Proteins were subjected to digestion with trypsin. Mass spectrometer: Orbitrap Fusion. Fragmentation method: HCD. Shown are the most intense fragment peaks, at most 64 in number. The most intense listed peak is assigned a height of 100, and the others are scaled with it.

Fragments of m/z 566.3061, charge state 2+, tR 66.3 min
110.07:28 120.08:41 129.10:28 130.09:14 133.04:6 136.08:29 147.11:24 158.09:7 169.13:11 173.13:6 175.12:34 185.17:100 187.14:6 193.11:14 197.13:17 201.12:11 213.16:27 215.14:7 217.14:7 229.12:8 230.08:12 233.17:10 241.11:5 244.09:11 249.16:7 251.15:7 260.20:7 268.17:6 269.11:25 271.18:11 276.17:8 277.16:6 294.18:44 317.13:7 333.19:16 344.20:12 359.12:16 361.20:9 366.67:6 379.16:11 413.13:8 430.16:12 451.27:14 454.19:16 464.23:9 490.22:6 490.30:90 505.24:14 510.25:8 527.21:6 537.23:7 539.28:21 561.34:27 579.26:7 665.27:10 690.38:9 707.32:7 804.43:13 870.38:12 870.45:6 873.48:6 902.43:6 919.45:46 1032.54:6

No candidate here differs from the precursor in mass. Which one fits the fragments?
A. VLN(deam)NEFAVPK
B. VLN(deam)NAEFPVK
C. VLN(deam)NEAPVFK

C fits best. Compare the matched b and y ions: 7 for A, 7 for B and 9 for C.

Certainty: 0.98
Peak identities:
* 147.11 = y1 +K
* 294.18 = y2 +F
* 490.30 = y4 +PV
* 561.34 = y5 +A
* 690.38 = y6 +E
* 804.43 = y7 +N
* 919.45 = y8 +N(deam)
* 1032.54 = y9 +L
* 213.16 = b2 +VL
* 129.10 = y1-H2O
* 130.09 = y1-NH3
* 276.17 = y2-H2O
* 277.16 = y2-NH3
* 902.43 = y8-NH3
* 185.17 = a2
* 169.13 = internal-PV-CO
* 197.13 = internal-PV
* 201.12 = internal-LN(deam)-CO
* 229.12 = internal-LN(deam)
* 230.08 = internal-N(deam)N
* 244.09 = internal-NE
* 268.17 = internal-APV
* 344.20 = internal-PVF
* 359.12 = internal-N(deam)NE
* 430.16 = internal-N(deam)NEA
* 120.08 = immonium F